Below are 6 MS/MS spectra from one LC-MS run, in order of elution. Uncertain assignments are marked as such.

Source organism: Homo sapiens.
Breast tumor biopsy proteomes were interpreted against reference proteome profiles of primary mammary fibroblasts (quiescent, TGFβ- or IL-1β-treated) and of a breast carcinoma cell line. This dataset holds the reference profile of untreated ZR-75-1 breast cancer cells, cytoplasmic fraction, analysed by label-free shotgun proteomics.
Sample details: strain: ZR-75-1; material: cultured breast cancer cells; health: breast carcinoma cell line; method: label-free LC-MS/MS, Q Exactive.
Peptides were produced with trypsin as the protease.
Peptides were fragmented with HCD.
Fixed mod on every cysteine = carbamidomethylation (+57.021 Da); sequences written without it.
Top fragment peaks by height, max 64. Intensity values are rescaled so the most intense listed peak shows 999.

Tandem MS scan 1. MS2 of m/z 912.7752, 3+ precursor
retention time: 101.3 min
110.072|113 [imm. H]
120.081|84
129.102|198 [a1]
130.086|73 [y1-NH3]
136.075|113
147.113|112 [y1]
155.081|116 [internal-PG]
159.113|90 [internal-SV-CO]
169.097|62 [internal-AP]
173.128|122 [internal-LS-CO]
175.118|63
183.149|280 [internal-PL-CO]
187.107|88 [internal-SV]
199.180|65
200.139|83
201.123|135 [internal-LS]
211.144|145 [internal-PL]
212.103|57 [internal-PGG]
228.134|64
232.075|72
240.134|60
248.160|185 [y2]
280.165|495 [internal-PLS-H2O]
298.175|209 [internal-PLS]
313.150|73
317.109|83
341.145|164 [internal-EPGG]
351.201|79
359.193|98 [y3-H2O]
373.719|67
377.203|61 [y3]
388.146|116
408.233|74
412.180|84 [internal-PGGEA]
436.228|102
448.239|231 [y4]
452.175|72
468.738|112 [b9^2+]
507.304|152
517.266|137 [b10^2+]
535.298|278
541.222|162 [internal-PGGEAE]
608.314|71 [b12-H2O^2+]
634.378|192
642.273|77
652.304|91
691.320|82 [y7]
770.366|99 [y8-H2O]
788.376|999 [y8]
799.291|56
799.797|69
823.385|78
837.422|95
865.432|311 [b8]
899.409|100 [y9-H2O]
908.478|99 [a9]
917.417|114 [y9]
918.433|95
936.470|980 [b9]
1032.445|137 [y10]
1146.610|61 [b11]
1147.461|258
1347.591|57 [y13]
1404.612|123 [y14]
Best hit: (+43.01)-LGQHVVGMAPLSVGSLDDEPGGEAETK
Certainty: secure
Formula: C115H186N32O43S
Calculated monoisotopic mass: 2735.3072 Da
From protein: Elongation factor Ts, mitochondrial (TSFM, P43897)

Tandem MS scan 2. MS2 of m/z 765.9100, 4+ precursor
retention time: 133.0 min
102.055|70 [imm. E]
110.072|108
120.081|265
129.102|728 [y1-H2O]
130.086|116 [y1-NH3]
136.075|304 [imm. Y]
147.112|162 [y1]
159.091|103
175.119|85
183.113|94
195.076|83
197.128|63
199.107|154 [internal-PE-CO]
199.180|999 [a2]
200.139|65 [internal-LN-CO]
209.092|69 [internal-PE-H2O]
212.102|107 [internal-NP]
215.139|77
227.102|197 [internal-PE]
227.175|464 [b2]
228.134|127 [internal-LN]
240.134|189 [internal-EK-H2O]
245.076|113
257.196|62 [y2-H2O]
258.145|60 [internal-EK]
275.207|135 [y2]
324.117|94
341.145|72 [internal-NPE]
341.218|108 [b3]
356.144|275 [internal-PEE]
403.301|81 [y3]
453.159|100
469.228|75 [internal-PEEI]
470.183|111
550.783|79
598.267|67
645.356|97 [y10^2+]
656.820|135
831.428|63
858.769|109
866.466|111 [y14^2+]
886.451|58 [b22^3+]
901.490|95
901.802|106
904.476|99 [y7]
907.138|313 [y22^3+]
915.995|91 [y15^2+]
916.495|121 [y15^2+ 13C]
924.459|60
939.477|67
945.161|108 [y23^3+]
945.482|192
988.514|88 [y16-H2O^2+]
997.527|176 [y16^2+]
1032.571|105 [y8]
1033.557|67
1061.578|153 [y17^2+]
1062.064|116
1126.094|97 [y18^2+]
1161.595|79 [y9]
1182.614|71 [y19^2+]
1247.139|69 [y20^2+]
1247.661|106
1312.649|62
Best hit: ILNPEEIEKYVAEIEKEKEENEKKK as its M+1 isotope
Certainty: probable
Formula: C135H223N33O47
Calculated monoisotopic mass: 3058.6074 Da
From protein: Proteasome subunit alpha type-7 (PSMA7, O14818)

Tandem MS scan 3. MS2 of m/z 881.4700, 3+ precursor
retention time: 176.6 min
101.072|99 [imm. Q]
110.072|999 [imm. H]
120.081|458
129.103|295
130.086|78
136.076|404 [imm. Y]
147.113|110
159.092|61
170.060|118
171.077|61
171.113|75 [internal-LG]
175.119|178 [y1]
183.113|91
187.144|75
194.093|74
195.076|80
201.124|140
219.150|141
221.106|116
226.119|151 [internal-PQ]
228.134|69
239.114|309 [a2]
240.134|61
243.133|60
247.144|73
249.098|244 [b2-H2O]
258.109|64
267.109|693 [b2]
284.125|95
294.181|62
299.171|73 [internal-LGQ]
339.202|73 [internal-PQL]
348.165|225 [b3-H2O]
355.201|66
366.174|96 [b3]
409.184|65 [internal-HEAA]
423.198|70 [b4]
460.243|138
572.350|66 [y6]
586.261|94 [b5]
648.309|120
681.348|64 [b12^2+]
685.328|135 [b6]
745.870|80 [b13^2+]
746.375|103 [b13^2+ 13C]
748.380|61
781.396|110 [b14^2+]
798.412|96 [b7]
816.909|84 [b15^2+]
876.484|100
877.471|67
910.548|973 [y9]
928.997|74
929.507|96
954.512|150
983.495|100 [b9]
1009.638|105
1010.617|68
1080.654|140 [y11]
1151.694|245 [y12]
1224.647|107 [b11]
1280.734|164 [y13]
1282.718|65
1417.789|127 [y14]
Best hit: HEVGYVLGQLQHEAAVPQLAAALAR as its M+1 isotope
Certainty: probable
Formula: C118H189N35O34
Calculated monoisotopic mass: 2640.4136 Da
From protein: Deoxyhypusine hydroxylase (DOHH, Q9BU89)

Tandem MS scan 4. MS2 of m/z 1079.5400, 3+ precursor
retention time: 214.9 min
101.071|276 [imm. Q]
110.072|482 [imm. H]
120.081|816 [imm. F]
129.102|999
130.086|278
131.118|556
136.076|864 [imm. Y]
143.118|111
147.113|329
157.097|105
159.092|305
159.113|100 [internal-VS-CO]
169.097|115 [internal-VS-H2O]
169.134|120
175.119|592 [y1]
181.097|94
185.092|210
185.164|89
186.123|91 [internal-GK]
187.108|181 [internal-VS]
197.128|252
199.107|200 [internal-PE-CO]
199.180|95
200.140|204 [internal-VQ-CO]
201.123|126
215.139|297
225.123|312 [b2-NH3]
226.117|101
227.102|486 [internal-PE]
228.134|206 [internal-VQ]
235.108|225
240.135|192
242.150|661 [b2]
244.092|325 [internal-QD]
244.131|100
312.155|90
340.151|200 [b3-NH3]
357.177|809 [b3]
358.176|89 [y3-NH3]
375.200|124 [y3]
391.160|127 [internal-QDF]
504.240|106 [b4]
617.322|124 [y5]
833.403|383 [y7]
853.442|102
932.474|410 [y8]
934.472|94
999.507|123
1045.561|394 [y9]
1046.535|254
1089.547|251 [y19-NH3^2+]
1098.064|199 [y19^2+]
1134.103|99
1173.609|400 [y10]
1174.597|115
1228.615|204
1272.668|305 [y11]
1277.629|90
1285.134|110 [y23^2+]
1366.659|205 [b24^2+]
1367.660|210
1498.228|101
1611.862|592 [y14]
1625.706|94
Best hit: LQDFYDSTAGKFNHPEIVQLVSELEAER as its M+1 isotope
Certainty: probable
Formula: C144H219N37O48
Calculated monoisotopic mass: 3234.5833 Da
From protein: 5'-deoxynucleotidase HDDC2 (HDDC2, Q7Z4H3)

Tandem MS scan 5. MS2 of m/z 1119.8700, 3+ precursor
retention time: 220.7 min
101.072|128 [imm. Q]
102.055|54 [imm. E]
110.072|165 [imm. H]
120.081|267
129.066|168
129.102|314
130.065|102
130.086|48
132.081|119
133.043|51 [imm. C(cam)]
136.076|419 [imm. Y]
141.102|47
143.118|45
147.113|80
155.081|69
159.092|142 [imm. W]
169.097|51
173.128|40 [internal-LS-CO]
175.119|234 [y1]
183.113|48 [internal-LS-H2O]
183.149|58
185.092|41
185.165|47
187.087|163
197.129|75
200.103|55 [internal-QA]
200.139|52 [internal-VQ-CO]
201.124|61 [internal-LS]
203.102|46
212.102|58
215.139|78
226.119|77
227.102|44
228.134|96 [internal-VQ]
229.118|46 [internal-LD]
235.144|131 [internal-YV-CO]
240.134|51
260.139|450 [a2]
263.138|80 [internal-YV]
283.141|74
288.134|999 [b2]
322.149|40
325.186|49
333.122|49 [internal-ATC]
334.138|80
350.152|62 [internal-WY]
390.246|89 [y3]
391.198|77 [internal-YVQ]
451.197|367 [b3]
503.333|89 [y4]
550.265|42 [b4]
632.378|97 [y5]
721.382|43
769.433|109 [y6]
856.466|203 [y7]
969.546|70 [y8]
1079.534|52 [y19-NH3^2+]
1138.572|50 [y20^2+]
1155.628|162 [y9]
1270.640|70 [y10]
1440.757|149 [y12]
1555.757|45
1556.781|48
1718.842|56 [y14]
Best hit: TWYVQATCATQGTGLYDGLDWLSHELSKR as its M+1 isotope
Certainty: favoured
Competing matches: TWYVQ(+0.98)ATCATQGTGLYDGLDWLSHELSKR (outside chance)
The extra dalton could be deamidation or an isotope peak.
From protein: ADP-ribosylation factor 5 (ARF5, P84085)

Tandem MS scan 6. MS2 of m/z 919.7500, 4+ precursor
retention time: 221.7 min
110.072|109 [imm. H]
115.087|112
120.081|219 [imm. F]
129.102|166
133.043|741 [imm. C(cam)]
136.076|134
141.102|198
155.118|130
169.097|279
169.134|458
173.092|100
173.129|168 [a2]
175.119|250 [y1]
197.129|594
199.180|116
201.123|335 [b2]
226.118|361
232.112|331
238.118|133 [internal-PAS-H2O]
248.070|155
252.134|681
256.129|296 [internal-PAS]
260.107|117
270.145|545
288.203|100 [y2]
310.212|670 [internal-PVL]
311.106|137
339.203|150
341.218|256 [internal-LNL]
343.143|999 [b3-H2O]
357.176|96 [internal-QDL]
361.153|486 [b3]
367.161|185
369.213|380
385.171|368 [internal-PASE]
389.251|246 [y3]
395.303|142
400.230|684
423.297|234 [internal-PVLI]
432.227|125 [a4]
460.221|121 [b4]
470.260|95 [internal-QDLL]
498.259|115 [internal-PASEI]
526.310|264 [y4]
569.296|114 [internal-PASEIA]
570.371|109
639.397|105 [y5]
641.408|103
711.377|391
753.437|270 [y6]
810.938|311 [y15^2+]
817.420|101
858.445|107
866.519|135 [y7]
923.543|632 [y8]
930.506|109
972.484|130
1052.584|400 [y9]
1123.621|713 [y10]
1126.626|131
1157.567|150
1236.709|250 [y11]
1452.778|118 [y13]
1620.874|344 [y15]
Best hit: LSCVPVLIFAN(+0.98)KQDLLTAAPASEIAEGLNLHTIR
Certainty: uncertain
Competing matches: LSCVPVLIFANKQ(+0.98)DLLTAAPASEIAEGLNLHTIR (outside chance); LSCVPVLIFANKQDLLTAAPASEIAEGLNLHTIR as its M+1 isotope (outside chance)
From protein: ADP-ribosylation factor-like protein 3 (ARL3, P36405)